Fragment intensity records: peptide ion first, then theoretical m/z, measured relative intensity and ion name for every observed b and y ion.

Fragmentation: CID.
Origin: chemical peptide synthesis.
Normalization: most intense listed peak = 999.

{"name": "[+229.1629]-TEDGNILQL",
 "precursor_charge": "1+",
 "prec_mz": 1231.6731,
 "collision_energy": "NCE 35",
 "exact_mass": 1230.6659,
 "mz": [460.260,575.287,632.309,746.352,859.436,901.463,972.520,1100.578],
 "height": [60,500,40,410,649,10,789,999],
 "ion": ["b2","b3","b4","b5","b6","y8","b7","b8"]}

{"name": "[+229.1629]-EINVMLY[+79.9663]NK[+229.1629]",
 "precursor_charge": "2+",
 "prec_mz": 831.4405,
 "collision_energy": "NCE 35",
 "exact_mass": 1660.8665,
 "mz": [359.213,376.276,423.720,472.297,489.240,490.319,538.774,586.340,595.796,652.338,685.408,733.348,816.449,846.432,929.533,977.473,1076.541,1172.562,1190.584,1286.605,1303.668],
 "height": [40,999,10,30,549,360,40,230,30,589,80,400,280,70,450,60,350,430,160,739,90],
 "ion": ["b1","y1","y4(2+)","b2","y5(2+)","y2","y6(2+)","b3","y7(2+)","y8(2+)","b4","y3","b5","y4","b6","y5","y6","b7","y7","b8","y8"]}

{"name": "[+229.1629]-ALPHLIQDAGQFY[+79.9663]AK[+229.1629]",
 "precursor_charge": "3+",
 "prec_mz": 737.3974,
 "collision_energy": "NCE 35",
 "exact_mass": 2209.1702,
 "mz": [301.207,324.705,345.675,376.276,381.247,414.291,419.209,437.789,447.313,483.238,501.819,511.344,547.268,559.332,594.851,604.781,623.361,648.403,668.810,687.391,690.343,760.925,761.487,781.895,837.411,850.424,874.571,882.440,917.958,955.492,965.469,1002.630,1022.491,1093.528,1117.657,1188.694,1208.555,1245.715,1373.774],
 "height": [60,260,110,619,410,190,100,120,280,80,470,70,50,999,320,60,430,290,150,929,460,160,500,20,500,30,370,50,80,30,20,110,320,210,90,40,110,70,30],
 "ion": ["b1","b4(2+)","y3(2+)","y1","b5(2+)","b2","y4(2+)","b6(2+)","y2","y5(2+)","b7(2+)","b3","y7(2+)","b8(2+)","b9(2+)","y8(2+)","b10(2+)","b4","y9(2+)","b11(2+)","y3","b12(2+)","b5","y11(2+)","y4","y12(2+)","b6","b13(2+)","b14(2+)","y14(2+)","y5","b7","y6","y7","b8","b9","y8","b10","b11"]}

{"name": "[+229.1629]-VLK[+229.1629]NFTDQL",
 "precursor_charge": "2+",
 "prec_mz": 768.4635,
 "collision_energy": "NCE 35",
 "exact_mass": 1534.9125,
 "mz": [329.239,442.323,457.315,530.850,581.373,638.887,702.916,737.346,799.581,913.624,1094.604,1207.688,1276.767],
 "height": [30,10,20,40,50,999,270,10,20,10,20,40,10],
 "ion": ["b1","b2","b4(2+)","b5(2+)","b6(2+)","b7(2+)","b8(2+)","y6","b3","b4","y7","y8","b7"]}

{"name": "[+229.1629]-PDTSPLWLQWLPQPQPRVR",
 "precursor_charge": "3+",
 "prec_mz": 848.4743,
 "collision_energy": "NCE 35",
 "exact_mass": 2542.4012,
 "mz": [376.730,440.759,442.250,489.286,527.341,543.298,545.828,630.330,638.867,655.400,702.897,727.382,752.453,759.439,840.466,880.511,909.020,957.547,977.564,1001.063,1026.546,1051.587,1090.648,1109.100,1135.618,1139.630,1185.152,1267.688,1276.727,1404.786,1453.768,1566.852],
 "height": [110,30,250,120,40,40,50,130,50,30,40,160,110,90,190,10,30,140,390,60,210,999,60,60,90,130,160,150,30,10,30,50],
 "ion": ["y6(2+)","y7(2+)","b2","y8(2+)","y4","b3","y9(2+)","b4","y10(2+)","y5","y11(2+)","b5","y6","y12(2+)","b6","y7","y14(2+)","y15(2+)","y8","y16(2+)","b7","y17(2+)","y9","y18(2+)","b17(2+)","b8","b18(2+)","b9","y10","y11","b10","b11"]}

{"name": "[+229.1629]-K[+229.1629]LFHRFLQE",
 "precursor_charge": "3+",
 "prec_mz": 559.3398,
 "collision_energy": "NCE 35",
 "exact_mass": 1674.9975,
 "mz": [276.119,294.218,350.760,389.203,415.219,424.294,488.754,492.823,536.271,545.296,570.874,587.428,644.408,692.373,700.512,764.979,829.432,847.581,976.500,984.639,1089.584],
 "height": [23,418,395,46,325,999,46,302,93,232,139,116,209,929,395,744,395,93,256,46,163],
 "ion": ["y2","b1(2+)","b2(2+)","y3","y6(2+)","b3(2+)","y7(2+)","b4(2+)","y4","y8(2+)","b5(2+)","b1","b6(2+)","y5","b2","b8(2+)","y6","b3","y7","b4","y8"]}